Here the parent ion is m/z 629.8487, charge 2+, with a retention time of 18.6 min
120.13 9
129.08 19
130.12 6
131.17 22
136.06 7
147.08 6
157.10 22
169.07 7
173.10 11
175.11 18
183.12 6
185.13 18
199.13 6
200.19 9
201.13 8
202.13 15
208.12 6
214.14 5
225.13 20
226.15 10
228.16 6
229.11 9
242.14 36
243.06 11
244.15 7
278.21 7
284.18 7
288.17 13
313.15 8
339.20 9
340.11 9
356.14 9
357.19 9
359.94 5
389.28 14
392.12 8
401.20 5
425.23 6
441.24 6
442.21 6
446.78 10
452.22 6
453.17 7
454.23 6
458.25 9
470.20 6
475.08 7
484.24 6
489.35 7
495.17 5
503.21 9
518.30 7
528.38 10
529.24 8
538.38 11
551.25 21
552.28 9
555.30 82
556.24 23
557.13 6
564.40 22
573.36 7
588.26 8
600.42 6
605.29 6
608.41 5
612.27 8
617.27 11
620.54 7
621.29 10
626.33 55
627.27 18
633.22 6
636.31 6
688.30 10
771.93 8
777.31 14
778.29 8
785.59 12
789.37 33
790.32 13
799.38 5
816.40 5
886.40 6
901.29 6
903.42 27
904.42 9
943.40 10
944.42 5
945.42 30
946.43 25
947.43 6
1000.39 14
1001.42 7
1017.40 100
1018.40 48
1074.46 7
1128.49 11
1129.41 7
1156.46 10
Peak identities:
- y1 +R, 175.11
- y2 +I, 288.17
- y3 +I, 401.20
- y4 +G, 458.25
- y5 +P, 555.30
- y5++, 278.21
- y6 +A, 626.33
- y7 +Y, 789.37
- y8 +N, 903.42
- y9 +N, 1017.40
- y10++ +Q, 573.36
- b2 +IQ, 242.14
- b3 +N, 356.14
- b4 +N, 470.20
- b5 +Y, 633.22
- y1-H2O, 157.10
- y4-NH3, 441.24
- y8-NH3, 886.40
- y10-NH3, 1128.49
- b2-NH3, 225.13
- b3-NH3, 339.20
- b4-NH3, 453.17
- a2, 214.14
- a4, 442.21
- a5, 605.29
- a9, 943.40
- imm(Y), 136.06
- y5 iso1, 556.24
- y6 iso1, 627.27
- y7 iso1, 790.32
- y8 iso1, 904.42
- y9 iso1, 1018.40
- y10-NH3 iso1, 1129.41
Likeliest peptide: IQNNYAPGIIR
Reliability: confident
Mods: none; Molecular formula: C56H91N17O16; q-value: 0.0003; Measured neutral mass: 1257.683 Da

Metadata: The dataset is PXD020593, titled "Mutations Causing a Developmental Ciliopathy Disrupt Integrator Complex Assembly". Species listed for the study: Drosophila melanogaster and Homo sapiens. Sample details: strain: S2. The peptides come from proteins digested with trypsin. Instrument used: Orbitrap Fusion. Fragments were measured at unit resolution, so match them within 0.5 m/z.